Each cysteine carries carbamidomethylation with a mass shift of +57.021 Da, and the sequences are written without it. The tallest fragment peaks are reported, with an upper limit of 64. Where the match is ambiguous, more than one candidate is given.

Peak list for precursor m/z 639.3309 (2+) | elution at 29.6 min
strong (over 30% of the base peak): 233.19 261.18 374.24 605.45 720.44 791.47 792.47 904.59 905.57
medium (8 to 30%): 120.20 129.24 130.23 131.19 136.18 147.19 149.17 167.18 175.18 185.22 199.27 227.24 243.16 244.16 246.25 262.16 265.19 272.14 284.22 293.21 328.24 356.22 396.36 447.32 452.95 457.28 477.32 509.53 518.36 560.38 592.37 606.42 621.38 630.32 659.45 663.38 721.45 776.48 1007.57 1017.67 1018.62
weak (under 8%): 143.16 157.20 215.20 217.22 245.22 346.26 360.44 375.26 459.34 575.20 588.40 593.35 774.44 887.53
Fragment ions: 147.19 -> y1 +K | 360.44 -> y3 +GR | 447.32 -> y4 +S | 518.36 -> y5 +A | 605.45 -> y6 +S | 720.44 -> y7 +D | 791.47 -> y8 +A | 396.36 -> y8²⁺ | 904.59 -> y9 +L | 452.95 -> y9²⁺ | 1017.67 -> y10 +I | 509.53 -> y10²⁺ | 261.18 -> b2 +EM | 374.24 -> b3 +I | 129.24 -> y1-H2O | 588.40 -> y6-NH3 | 774.44 -> y8-NH3 | 887.53 -> y9-NH3 | 243.16 -> b2-H2O | 356.22 -> b3-H2O | 233.19 -> a2 | 346.26 -> a3 | 459.34 -> a4 | 630.32 -> prec-H2O²⁺ | 375.26 -> b3 iso1 | 606.42 -> y6 iso1 | 721.45 -> y7 iso1 | 792.47 -> y8 iso1 | 905.57 -> y9 iso1 | 1018.62 -> y10 iso1
ID: EMILADSASGRK, 99%
PTMs: none
Elemental formula: C52H92N16O19S
Theoretical neutral mass: 1276.6445 Da
Backbone bonds with an ion: 9 of 11
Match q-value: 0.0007
Source protein: Pyruvate, phosphate dikinase (Tb11.02.4150, Q385E1)
Position in protein: 603-614
Protein's organism: Trypanosoma brucei
Measured neutral mass: 1276.647 Da
Residues whose order the peaks leave open: E1-M2, G10-R11

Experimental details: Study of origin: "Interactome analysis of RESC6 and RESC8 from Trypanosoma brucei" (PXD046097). The origin of the sample is Trypanosoma brucei. The study asks how the organizer protein RESC14 shapes protein interactions within the RNA editing substrate binding complex in Trypanosoma brucei mitochondria. RESC6 and RESC8 were TurboID-tagged in a RESC14 RNAi background, biotinylated mitochondrial proteins were pulled down with streptavidin, and the parental 29-13 cells served as the negative control. Experimental condition: strain: procyclic form 29-13; material: mitochondrial extract; extract: streptavidin pulldown of biotinylated proteins; genotype: parental (no TurboID). Proteolytic enzyme: trypsin. For these measurements the instrument was Orbitrap Fusion Lumos and fragmentation was done by HCD. Fragment tolerance: 0.5 m/z.